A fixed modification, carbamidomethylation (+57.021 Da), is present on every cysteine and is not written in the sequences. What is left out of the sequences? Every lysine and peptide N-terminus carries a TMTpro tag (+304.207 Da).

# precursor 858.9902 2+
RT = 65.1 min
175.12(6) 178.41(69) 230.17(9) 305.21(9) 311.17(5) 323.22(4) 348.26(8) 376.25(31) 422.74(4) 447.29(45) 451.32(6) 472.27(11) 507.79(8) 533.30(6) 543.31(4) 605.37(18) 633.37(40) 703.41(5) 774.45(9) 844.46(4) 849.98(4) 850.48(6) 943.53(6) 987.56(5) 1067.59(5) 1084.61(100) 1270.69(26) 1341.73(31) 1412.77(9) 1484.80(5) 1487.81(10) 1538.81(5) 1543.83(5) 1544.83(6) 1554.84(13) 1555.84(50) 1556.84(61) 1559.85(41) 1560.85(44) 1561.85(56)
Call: AAWPNVAAVSITGR
Match confidence: 0.99
Mods: only the fixed ones | Molecular formula: C71[13C]7H126N20[15N]2O21 | Precursor mass error: +0.9 ppm | Source protein: Triokinase/FMN cyclase (TKFC, Q3LXA3) | Position in protein: 334-347 | Order not shown by the fragments: A8-V9, S10-G13
Fragment matches:
m/z 175.12: y1+
m/z 533.30: y5+
m/z 703.41: y7+
m/z 774.45: y8+
m/z 987.56: y10+
m/z 1084.61: y11+
m/z 1270.69: y12+
m/z 1341.73: y13+
m/z 376.25: b1+
m/z 447.29: b2+
m/z 633.37: b3+
m/z 844.46: b5+
m/z 943.53: b6+
m/z 1067.59: b8-H2O+
m/z 348.26: a1+
m/z 605.37: a3+
m/z 849.98: p-H2O++
m/z 850.48: p-NH3++
m/z 311.17: int. PNV
m/z 305.21: tag ion

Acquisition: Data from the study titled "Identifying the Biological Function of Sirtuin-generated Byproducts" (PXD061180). Sample species: Homo sapiens. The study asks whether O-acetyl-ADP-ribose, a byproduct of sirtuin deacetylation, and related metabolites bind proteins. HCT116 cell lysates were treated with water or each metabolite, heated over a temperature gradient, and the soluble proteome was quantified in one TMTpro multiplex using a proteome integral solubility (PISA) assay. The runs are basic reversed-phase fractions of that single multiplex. Experimental condition: strain: HCT116; material: cell lysate; extract: soluble fraction after 48-58 °C heat gradient; multiplexed treatments: water control, O-acetyl-ADP-ribose, ADP-ribose, nicotinamide, NAD, AMP (1 mM each). Peptides were produced with trypsin as the protease. Instrument: Orbitrap Fusion Lumos; fragmentation: HCD.